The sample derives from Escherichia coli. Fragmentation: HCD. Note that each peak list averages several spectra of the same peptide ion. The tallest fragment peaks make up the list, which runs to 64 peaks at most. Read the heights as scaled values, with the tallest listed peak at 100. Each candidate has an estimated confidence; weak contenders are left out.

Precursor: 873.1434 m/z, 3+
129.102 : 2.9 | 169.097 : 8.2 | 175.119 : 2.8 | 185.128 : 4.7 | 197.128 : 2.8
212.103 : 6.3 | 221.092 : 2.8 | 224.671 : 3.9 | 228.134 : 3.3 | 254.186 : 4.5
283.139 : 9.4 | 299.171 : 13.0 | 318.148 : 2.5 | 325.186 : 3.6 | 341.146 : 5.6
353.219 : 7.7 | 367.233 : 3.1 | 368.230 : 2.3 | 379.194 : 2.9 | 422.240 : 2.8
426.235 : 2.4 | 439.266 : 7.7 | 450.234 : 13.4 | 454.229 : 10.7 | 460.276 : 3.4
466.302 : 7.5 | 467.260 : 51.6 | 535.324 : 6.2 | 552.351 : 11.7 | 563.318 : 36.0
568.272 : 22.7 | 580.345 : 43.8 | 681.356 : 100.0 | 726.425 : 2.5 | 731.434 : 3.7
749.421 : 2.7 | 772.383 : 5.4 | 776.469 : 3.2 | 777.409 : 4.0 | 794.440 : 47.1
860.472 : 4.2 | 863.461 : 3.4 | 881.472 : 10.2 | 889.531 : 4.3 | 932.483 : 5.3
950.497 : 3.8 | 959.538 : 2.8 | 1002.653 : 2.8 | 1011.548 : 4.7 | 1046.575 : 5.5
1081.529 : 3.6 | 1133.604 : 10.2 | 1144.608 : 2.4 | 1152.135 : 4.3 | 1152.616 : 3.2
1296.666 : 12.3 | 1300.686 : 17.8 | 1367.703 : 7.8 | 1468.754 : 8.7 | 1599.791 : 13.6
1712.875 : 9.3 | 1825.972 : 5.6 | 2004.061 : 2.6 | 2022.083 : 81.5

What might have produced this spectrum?
ALNPAIPVLIM(ox)TAYSSVETAVEALK (99%)

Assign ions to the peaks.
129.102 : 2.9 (y1-H2O) | 169.097 : 8.2 (?) | 175.119 : 2.8 (?) | 185.128 : 4.7 (b2) | 197.128 : 2.8 (?)
212.103 : 6.3 (?) | 221.092 : 2.8 (?) | 224.671 : 3.9 (?) | 228.134 : 3.3 (?) | 254.186 : 4.5 (?)
283.139 : 9.4 (internal-NPA) | 299.171 : 13.0 (b3) | 318.148 : 2.5 (?) | 325.186 : 3.6 (internal-LNP) | 341.146 : 5.6 (?)
353.219 : 7.7 (?) | 367.233 : 3.1 (?) | 368.230 : 2.3 (?) | 379.194 : 2.9 (b4-NH3) | 422.240 : 2.8 (?)
426.235 : 2.4 (?) | 439.266 : 7.7 (a5) | 450.234 : 13.4 (b5-NH3) | 454.229 : 10.7 (?) | 460.276 : 3.4 (y4)
466.302 : 7.5 (?) | 467.260 : 51.6 (b5) | 535.324 : 6.2 (?) | 552.351 : 11.7 (a6) | 563.318 : 36.0 (b6-NH3)
568.272 : 22.7 (?) | 580.345 : 43.8 (b6) | 681.356 : 100.0 (?) | 726.425 : 2.5 (?) | 731.434 : 3.7 (y7)
749.421 : 2.7 (?) | 772.383 : 5.4 (?) | 776.469 : 3.2 (b8) | 777.409 : 4.0 (?) | 794.440 : 47.1 (?)
860.472 : 4.2 (y8) | 863.461 : 3.4 (?) | 881.472 : 10.2 (?) | 889.531 : 4.3 (?) | 932.483 : 5.3 (?)
950.497 : 3.8 (?) | 959.538 : 2.8 (y9) | 1002.653 : 2.8 (?) | 1011.548 : 4.7 (?) | 1046.575 : 5.5 (y10)
1081.529 : 3.6 (?) | 1133.604 : 10.2 (y11) | 1144.608 : 2.4 (?) | 1152.135 : 4.3 (?) | 1152.616 : 3.2 (?)
1296.666 : 12.3 (y12) | 1300.686 : 17.8 (?) | 1367.703 : 7.8 (y13) | 1468.754 : 8.7 (y14) | 1599.791 : 13.6 (?)
1712.875 : 9.3 (?) | 1825.972 : 5.6 (?) | 2004.061 : 2.6 (?) | 2022.083 : 81.5 (?)

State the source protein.
Transcriptional regulatory protein ZraR (zraR, P14375), residues 73 to 97.